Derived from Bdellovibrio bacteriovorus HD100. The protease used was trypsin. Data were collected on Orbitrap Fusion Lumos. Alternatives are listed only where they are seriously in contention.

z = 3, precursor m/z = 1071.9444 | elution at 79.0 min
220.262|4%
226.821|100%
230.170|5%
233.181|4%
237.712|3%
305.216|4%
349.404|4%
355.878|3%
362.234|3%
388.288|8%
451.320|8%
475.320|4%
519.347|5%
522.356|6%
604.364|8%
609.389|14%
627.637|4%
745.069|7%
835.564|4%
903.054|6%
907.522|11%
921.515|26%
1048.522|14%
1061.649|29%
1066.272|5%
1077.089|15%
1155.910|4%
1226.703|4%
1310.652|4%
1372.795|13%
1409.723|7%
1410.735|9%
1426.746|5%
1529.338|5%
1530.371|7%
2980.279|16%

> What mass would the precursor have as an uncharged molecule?
The expression (m/z − 1.00728) × 3 evaluates to 3212.811 Da.

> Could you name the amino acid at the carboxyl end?
K (lysine).

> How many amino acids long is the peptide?
22 amino acid residues.

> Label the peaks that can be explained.
1061.649 -> y7 | 921.515 -> b12++ | 1077.089 -> b15++ | 609.389 -> y3 | 1048.522 -> b8 | 1372.795 -> y10 | 1410.735 -> b11 iso1 | 604.364 -> b3 | 451.320 -> y1 | 1409.723 -> b11 | 903.054 -> y11++ | 522.356 -> y2 | 1066.272 -> precursor-NH3+++ | 305.216 -> whole tag | 1310.652 -> b10 | 475.320 -> b2 | 835.564 -> y5 | 362.234 -> b1

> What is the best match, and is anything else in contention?
(tmtpro)-GIESGANDYVVK(tmtpro)PVDPELLSAK(tmtpro)
Assignment confidence: firm

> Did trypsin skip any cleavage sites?
No site was missed.

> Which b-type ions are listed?
b1, b2, b3, b8, b10, b11, b12 and b15.

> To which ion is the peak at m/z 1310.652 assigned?
m/z 1310.652 is b10: the first 10 residues (GIESGANDYV), charge 1+.